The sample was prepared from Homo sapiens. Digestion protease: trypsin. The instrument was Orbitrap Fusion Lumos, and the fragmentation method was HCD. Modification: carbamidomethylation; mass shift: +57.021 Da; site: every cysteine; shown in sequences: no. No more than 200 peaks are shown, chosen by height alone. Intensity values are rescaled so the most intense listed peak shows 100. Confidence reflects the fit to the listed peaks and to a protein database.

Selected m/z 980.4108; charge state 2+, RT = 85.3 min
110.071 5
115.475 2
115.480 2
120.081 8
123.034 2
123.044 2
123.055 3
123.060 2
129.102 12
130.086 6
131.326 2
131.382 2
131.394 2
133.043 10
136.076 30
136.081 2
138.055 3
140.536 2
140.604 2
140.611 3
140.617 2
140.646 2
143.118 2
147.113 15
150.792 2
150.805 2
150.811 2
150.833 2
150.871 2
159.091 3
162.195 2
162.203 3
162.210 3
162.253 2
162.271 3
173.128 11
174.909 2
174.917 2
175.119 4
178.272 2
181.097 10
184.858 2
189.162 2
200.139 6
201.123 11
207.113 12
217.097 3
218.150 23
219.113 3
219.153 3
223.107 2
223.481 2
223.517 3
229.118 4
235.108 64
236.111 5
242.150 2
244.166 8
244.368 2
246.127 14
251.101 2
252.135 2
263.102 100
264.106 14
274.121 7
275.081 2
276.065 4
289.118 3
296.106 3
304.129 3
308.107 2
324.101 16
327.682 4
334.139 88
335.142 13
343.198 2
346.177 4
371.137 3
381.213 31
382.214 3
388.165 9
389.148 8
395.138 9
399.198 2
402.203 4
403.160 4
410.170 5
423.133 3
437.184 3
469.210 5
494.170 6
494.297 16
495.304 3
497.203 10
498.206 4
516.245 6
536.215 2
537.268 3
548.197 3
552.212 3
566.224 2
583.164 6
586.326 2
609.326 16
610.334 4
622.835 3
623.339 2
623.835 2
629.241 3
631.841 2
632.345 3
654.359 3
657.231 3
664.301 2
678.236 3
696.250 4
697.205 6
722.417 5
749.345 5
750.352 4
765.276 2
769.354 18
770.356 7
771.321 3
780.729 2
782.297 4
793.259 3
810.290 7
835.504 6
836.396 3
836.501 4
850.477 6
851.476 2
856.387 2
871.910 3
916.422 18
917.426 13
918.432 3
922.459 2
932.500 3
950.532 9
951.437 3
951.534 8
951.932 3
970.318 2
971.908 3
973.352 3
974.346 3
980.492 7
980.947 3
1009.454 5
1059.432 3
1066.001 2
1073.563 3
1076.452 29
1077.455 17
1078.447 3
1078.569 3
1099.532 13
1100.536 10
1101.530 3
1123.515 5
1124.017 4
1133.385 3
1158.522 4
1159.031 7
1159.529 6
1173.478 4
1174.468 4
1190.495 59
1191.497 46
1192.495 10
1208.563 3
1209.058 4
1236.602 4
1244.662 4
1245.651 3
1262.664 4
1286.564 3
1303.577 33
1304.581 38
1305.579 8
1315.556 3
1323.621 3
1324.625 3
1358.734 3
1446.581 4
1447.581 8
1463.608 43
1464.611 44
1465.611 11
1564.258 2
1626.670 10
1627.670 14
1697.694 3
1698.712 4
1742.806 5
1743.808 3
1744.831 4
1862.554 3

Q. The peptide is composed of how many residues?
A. The peptide is 15 residues long.

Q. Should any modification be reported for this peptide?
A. No reportable modification.

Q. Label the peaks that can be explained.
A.
147.11	y1
218.15	y2
381.21	y3
494.30	y4
609.33	y5
769.35	y6
916.42	y7
1076.45	y8
1190.50	y9
1303.58	y10
1463.61	y11
1626.67	y12
263.10	b2
334.14	b3
497.20	b4
657.23	b5
129.10	y1-H2O
130.09	y1-NH3
200.14	y2-H2O
201.12	y2-NH3
1059.43	y8-NH3
1173.48	y9-NH3
1286.56	y10-NH3
1446.58	y11-NH3
235.11	a2
469.21	a4
629.24	a5
219.11	int. FA
229.12	int. DL
246.13	int. CL-CO
274.12	int. CL
275.08	int. NC
276.07	int. CD
296.11	int. YC-CO
308.11	int. CF
324.10	int. YC
388.17	int. CLN
389.15	int. CDL
395.14	int. AYC
423.13	int. FCD
437.18	int. YCL
536.22	int. FCDL
548.20	int. CLNC
552.21	int. CDLY
583.16	int. CFCD
120.08	F immonium
133.04	C(cam) immonium
136.08	Y immonium
219.15	y2 M+1
236.11	a2 M+1
264.11	b2 M+1
335.14	b3 M+1
382.21	y3 M+1
495.30	y4 M+1
498.21	b4 M+1
610.33	y5 M+1
770.36	y6 M+1
917.43	y7 M+1
918.43	y7 M+2
1077.46	y8 M+1
1191.50	y9 M+1
1192.50	y9 M+2
1304.58	y10 M+1
1305.58	y10 M+2
1464.61	y11 M+1
1465.61	y11 M+2
1627.67	y12 M+1

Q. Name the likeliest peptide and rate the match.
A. DFAYCLNCFCDLYAK
Chance of being right: 0.99

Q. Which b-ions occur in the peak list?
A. b2, b3, b4 and b5.

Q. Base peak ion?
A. mz=263.102; ion=b2; description=the first 2 residues (DF), charge 1+